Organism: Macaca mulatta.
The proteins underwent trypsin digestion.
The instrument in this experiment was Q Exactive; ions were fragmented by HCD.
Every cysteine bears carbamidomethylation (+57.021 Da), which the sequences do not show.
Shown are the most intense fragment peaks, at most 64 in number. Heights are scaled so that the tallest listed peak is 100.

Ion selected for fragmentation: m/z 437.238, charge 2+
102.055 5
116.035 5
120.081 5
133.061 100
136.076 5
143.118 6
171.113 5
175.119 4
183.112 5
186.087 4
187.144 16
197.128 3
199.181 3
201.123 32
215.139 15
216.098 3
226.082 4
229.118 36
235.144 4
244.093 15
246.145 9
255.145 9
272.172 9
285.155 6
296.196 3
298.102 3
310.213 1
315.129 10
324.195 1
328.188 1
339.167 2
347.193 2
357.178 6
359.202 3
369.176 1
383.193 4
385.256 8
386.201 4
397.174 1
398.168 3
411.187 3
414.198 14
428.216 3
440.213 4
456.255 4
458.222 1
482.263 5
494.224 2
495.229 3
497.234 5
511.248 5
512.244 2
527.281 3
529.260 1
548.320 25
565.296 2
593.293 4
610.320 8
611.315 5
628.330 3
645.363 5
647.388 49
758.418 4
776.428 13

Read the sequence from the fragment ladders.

Precursor record: m/z 437.238 | charge 2+ | neutral mass 872.461 Da.

y series | from C-terminus | start H2O + H+ (19.018):
y1 133.061: +114.043 = N
y2 246.145: +113.084 = L/I
y3 347.193: +101.048 = T
Difference between MH+ and the last y ion: 526.28 = a gap, left open

b series, N-terminal residue first, counted from a proton (1.007):
b2 171.113: +170.106 = maybe A + V, or G + L/I; order not shown
b3 285.155: +114.042 = N
b4 414.198: +129.043 = E
b5 527.281: +113.083 = L/I
b6 628.330: +101.049 = T
From the final b ion to the full peptide (MH+, water subtracted): 227.13 = maybe A + R, or L/I + N, or Q + V; order not shown

Result: [gap 170.106]NELTLN, incomplete where a mass is shown. I and L are not distinguished.

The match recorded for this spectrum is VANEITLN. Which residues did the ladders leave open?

170.106 Da is VA, whose residues add up to 170.106.
Its calculated mass is 872.460 Da, and the precursor gives 872.461.

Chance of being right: 0.99
Fragment annotation:
133.06 y1
229.12 y2-NH3
414.20 b4
315.13 int. ANE
246.15 y2
610.32 b6-H2O
357.18 int. NEI
143.12 a2
285.16 b3
171.11 b2
102.06 E immonium
116.04 y1-NH3
386.20 a4
628.33 b6
527.28 b5
428.22 int. ANEI
347.19 y3
339.17 int. NEI-H2O
458.22 int. NEIT
397.17 b4-NH3